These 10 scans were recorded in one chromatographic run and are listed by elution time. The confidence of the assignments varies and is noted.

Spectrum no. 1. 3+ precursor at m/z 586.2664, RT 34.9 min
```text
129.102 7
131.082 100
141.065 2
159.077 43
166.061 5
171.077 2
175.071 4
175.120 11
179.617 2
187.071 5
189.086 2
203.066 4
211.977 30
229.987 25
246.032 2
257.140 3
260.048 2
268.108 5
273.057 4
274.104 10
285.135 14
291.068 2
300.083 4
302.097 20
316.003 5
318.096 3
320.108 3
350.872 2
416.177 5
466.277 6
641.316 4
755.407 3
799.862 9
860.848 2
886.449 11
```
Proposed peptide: SADSDEEAVEQHQRR
Confidence: 55%
Ion assignments:
175.120	y1+
641.316	y10++
799.862	y13++
159.077	b2+
274.104	b3+
141.065	b2-H2O+
131.082	a2+
175.071	DS-CO internal
187.071	AD internal
203.066	DS internal
300.083	DSD-H2O internal
318.096	DSD internal

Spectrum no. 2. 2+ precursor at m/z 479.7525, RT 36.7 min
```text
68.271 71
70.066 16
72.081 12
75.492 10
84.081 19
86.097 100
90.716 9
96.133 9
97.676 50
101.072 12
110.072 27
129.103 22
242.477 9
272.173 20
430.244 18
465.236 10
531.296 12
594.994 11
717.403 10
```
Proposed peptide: KSTEGSPPR
Confidence: 50%
Ion assignments:
272.173	y2+
70.066	Imm-P
84.081	Imm-K-NH3

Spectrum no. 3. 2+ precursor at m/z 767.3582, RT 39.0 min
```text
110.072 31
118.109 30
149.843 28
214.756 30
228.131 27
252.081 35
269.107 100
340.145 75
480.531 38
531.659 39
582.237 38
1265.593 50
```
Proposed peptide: not identified

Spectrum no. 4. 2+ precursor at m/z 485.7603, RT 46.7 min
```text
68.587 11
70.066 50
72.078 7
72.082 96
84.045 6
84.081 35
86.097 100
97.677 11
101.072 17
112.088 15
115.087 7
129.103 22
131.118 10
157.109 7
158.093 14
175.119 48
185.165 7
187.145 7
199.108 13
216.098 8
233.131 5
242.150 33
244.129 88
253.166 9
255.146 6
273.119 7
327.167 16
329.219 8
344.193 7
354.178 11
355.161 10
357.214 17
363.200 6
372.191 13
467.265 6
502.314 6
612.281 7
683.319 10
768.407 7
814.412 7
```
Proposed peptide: RYYEALR
Confidence: 80%
Ion assignments:
175.119	y1+
814.412	y6+
612.281	b4+
683.319	b5+
157.109	y1-H2O+
158.093	y1-NH3+
84.045	Imm-E-H2O
86.097	Imm-L/I
112.088	Imm-R-NH3

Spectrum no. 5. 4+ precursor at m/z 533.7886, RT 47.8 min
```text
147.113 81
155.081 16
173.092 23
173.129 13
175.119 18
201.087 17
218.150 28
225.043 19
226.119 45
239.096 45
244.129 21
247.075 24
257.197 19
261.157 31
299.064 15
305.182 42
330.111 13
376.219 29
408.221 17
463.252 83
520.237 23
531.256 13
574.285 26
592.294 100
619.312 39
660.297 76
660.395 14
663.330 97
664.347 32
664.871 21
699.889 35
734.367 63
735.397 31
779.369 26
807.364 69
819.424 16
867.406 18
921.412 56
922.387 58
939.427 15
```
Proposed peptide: not identified

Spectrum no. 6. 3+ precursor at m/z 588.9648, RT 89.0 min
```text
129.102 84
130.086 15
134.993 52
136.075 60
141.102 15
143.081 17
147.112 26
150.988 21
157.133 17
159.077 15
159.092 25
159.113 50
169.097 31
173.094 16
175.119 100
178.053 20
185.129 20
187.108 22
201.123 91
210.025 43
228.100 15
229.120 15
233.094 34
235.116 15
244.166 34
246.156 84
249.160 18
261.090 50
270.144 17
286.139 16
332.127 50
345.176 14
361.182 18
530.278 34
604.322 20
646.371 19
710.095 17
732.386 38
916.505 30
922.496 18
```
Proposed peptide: no peptide assigned

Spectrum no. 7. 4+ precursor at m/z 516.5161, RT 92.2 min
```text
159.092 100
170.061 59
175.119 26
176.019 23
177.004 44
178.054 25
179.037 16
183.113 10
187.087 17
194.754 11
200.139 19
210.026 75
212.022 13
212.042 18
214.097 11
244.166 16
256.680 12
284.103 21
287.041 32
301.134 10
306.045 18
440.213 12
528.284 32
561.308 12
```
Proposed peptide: WNLNTELHPADRAEIGAR
Confidence: 60%
Ion assignments:
175.119	y1+
528.284	y10++
301.134	b2+
284.103	b2-NH3+
159.092	Imm-W

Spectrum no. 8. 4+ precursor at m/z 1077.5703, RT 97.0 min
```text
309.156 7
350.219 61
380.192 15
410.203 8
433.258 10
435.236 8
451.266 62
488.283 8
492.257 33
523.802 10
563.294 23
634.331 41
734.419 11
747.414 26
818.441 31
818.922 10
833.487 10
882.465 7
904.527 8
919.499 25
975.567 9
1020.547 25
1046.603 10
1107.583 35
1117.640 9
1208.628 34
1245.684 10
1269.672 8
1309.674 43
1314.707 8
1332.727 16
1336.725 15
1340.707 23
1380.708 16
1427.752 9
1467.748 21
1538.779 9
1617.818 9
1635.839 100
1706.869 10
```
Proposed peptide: no confident match

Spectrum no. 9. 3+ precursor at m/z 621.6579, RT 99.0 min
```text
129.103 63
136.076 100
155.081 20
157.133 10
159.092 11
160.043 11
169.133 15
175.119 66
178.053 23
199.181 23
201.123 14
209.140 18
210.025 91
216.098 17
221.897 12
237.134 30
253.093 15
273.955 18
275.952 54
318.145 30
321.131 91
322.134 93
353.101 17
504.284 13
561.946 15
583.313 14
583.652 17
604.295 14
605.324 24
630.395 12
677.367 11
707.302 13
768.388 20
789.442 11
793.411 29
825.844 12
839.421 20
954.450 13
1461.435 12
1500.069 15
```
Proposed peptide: not identified
Several fragments fit a peptide of similar m/z: HVPEDESLDAYTESLR (3+, m/z 620.96): y1+ 175.119, b2+ 237.134, y5+ 605.324, b6+ 707.302, y6+ 768.388, y7+ 839.421, y8+ 954.450

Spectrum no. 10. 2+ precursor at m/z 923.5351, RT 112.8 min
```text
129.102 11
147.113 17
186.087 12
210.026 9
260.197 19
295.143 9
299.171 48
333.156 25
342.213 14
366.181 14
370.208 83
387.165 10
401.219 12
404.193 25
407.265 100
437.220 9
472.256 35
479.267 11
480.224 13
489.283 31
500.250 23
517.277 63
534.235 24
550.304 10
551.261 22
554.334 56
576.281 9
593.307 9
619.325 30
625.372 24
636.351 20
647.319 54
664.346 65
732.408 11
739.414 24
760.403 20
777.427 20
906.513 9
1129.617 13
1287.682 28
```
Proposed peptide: no reliable match

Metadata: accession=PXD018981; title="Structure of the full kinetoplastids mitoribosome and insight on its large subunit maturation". Organisms in this study: Leishmania tarentolae and Trypanosoma cruzi cruzi. The proteins had been digested by trypsin. The measurements used Q Exactive as the mass spectrometer and HCD for fragmentation.